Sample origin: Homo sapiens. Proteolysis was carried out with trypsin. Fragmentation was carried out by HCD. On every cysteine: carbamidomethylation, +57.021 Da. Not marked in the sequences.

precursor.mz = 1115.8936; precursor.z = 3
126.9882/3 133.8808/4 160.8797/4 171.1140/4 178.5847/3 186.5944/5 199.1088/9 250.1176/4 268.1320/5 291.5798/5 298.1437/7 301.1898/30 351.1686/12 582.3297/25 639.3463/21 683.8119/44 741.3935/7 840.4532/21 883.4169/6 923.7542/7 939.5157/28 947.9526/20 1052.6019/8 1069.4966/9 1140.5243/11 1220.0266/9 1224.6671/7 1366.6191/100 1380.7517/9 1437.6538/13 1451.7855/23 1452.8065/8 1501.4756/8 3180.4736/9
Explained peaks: y3 (301.19) | y6 (582.33) | y7 (639.35) | y9 (883.42) | y11 (1069.50) | y12 (1140.52) | y14 (1366.62) | y14++ (683.81) | y15 (1437.65) | y20++ (947.95) | b2 (171.11) | b9 (840.45) | b10 (939.52) | b11 (1052.60) | b15 (1380.75) | b16 (1451.79) | internal PT (199.11) | internal APE (298.14)
Hits:
- VAGEGALELVLEAAGAPTSTAAPEAGEDEGPPSPGK (prob. 90%)
Theoretical neutral mass: 3344.6260 Da | Error: +9.9 ppm | Share of listed intensity explained: 79% | Backbone bonds with an ion: 14 of 35 | Protein: DNL-type zinc finger protein (DNLZ, Q5SXM8) | Precursor neutral mass: 3344.659 Da